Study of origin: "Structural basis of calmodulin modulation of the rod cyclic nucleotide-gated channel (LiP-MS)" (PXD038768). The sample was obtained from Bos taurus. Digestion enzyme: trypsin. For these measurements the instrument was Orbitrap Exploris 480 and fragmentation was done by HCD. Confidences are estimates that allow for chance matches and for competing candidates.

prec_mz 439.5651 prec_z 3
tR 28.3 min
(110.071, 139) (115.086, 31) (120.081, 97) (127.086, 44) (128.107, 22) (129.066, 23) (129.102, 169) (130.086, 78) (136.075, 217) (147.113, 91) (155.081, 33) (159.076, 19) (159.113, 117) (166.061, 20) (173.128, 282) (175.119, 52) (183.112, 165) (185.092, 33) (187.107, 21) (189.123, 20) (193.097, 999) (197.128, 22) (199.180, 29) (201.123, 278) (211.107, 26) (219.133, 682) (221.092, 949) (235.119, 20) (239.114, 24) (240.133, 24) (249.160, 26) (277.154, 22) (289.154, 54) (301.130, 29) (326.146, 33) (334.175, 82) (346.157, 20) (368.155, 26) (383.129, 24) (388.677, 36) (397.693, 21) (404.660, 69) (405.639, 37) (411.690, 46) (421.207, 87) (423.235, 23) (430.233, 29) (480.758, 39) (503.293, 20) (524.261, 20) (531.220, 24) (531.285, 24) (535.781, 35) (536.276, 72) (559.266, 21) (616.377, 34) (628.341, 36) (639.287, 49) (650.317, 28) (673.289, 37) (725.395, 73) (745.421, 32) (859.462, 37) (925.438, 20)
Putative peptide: EVQTNELRAEK
Probability correct: 90%
Formula: C54H93N17O21
Monoisotopic mass: 1315.6732 Da
Precursor error: +0.2 ppm
Bonds covered: 6 of 10
Protein: Protein 4.1 (EPB41L2, A0A3Q1LWK1)
Order not shown by the fragments: E1-Q3, R8-E10
Annotation:
m/z 201.123: a2
m/z 129.102: y1-H2O
m/z 147.113: y1
m/z 130.086: y1-NH3
m/z 536.276: y9-NH3++
m/z 480.758: y8++
m/z 859.462: y7
m/z 535.781: y9-H2O++
m/z 616.377: y5
m/z 745.421: y6
m/z 430.233: y7++
m/z 211.107: b2-H2O
m/z 503.293: y4